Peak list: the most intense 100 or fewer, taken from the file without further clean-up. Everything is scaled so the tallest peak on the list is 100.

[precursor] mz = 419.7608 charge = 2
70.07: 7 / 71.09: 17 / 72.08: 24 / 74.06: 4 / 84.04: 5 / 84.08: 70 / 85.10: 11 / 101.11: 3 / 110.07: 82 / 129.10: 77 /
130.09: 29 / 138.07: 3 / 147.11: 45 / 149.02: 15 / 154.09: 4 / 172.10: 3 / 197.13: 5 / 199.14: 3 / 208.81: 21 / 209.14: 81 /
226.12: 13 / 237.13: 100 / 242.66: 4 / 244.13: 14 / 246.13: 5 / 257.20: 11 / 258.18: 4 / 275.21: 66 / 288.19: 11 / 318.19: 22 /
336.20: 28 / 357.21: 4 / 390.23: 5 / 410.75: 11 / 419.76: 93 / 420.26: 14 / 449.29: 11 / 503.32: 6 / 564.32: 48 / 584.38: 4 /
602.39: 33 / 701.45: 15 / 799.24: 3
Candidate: HVVLDKK [very strong, 99%]
Elemental formula: C38H67N11O10
Calculated mass: 837.5072 Da
Explained intensity: 87%
Bonds covered: 6 of 6
From protein: Chaperonin GroEL (groEL, A0A9R0U687)
Residues: 36-42
Species: Amycolatopsis mediterranei
Residues the ladder does not order: none
Marked peaks:
y1 +K 147.11
y2 +K 275.21
y3 +D 390.23
y4 +L 503.32
y5 +V 602.39
y6 +V 701.45
b2 +HV 237.13
b3 +V 336.20
b4 +L 449.29
b5 +D 564.32
y1-H2O 129.10
y1-NH3 130.09
y2-H2O 257.20
y2-NH3 258.18
y5-H2O 584.38
b3-H2O 318.19
a2 209.14
precursor-H2O++ 410.75
precursor++ 419.76
int VV 199.14
int DK 244.13
int LDK 357.21
immonium V 72.08
immonium K-NH3 84.08
immonium K 101.11
immonium H 110.07
precursor++ iso1 420.26

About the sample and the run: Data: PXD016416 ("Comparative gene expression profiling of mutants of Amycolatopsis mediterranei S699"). Taxon: Amycolatopsis mediterranei S699. Sample details: material: cells. The protein sample was treated with trypsin for digestion. MS used: Q Exactive.